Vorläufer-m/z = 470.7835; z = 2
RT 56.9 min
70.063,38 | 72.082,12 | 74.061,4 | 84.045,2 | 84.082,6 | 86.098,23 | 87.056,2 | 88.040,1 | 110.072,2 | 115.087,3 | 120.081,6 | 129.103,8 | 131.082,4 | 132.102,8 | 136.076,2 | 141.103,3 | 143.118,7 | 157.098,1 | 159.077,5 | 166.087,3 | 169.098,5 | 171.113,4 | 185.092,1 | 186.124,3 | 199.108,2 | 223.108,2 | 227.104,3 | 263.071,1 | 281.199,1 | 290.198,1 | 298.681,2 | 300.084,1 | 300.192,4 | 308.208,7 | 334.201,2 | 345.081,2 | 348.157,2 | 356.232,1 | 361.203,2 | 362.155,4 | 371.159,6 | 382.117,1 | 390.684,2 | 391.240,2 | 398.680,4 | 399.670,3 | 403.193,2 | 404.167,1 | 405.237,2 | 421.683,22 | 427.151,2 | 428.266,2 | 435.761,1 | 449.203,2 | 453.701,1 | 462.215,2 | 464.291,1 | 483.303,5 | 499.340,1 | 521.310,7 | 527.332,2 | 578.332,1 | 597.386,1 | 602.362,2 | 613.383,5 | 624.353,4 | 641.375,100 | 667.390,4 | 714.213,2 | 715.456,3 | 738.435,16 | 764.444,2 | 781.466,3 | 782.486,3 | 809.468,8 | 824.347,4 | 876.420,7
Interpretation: SALRVNPAL
Match probability: 99%
Modified residues: none; Chemical formula: C41H73N13O12; Theoretical neutral mass: 939.5502 Da; Precursor mass error: +2.4 ppm; Explained intensity: 51%; Backbone bonds with an ion: 6 of 8; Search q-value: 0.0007; Order taken from the database: S1-A2, L3-R4
Interpreted peaks: 72.082 = V immonium, 86.098 = L/I immonium, 87.056 = N immonium, 131.082 = a2, 132.102 = y1, 141.103 = int. PA-CO, 159.077 = b2, 169.098 = int. PA, 300.192 = y3, 361.203 = b7-NH3^2, 405.237 = b8^2, 428.266 = b4, 483.303 = int. LRVN, 499.340 = a5, 527.332 = b5, 613.383 = a6, 624.353 = b6-NH3, 641.375 = b6, 738.435 = b7, 781.466 = a8, 782.486 = y7, 809.468 = b8

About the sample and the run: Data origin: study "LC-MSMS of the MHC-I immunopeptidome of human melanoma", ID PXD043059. Species of origin: Homo sapiens. The sample: extract: MHC class I immunoprecipitated peptides. Peptides analyzed as is, no protease digest. The mass spectrometer used for acquisition was orbitrap.